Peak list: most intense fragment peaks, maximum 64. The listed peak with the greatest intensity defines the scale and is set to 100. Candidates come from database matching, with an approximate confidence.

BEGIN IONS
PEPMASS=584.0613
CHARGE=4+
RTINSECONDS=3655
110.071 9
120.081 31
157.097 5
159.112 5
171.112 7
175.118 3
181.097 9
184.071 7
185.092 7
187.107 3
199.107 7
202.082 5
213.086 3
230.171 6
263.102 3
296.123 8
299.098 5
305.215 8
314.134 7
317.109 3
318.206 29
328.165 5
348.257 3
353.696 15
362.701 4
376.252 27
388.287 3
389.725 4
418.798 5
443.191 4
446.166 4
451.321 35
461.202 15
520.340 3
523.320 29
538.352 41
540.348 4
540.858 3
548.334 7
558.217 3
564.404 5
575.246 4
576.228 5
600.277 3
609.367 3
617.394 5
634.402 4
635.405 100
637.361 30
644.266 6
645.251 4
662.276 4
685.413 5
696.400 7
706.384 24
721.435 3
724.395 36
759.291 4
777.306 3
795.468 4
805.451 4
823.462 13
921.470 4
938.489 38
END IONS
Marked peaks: 120.081 [imm(F)]; 157.097 [int(PS-CO)]; 159.112 [int(SV-CO)]; 171.112 [int(PT-CO)]; 181.097 [int(PT-H2O)]; 184.071 [int(NS-H2O)]; 185.092 [int(PS)]; 187.107 [int(SV)]; 199.107 [int(PT)]; 202.082 [int(NS)]; 213.086 [int(DP)]; 263.102 [int(FD)]; 296.123 [int(DPT-H2O)]; 299.098 [int(DNS-H2O)]; 305.215 [whole tag]; 314.134 [int(DPT)]; 317.109 [int(DNS)]; 318.206 [y3++]; 348.257 [a1+]; 376.252 [b1+]; 451.321 [y1+]; 461.202 [int(DPTF)]; 520.340 [y2-H2O+]; 523.320 [b2+]; 538.352 [y2+]; 575.246 [int(PTFDN)]; 609.367 [a3+]; 617.394 [y3-H2O+]; 635.405 [y3+]; 637.361 [b3+]; 662.276 [int(PTFDNS)]; 696.400 [a4+]; 706.384 [b4-H2O+]; 724.395 [b4+]; 795.468 [a5+]; 805.451 [b5-H2O+]; 823.462 [b5+]; 921.470 [b6-NH3+]; 938.489 [b6+]
ID: (tmtpro)-AFNSVDPTFDNSVPSK(tmtpro)
Assignment confidence: near certain, 99%
PTMs: a TMTpro tag on the N-terminus and a TMTpro tag on K16 | Theoretical neutral mass: 2332.2196 Da | Precursor mass error: -1.5 ppm | Share of listed intensity explained: 83% | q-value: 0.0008 | From protein: DnaJ homolog subfamily C member 2 (DNAJC2, Q99543) | Location: 156-171 | Protein's organism: Homo sapiens | Neutral mass: 2332.216 Da

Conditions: The specimen is from Homo sapiens. Sample conditions: material: cells. Protease for the digest: trypsin. MS/MS fragmentation: HCD.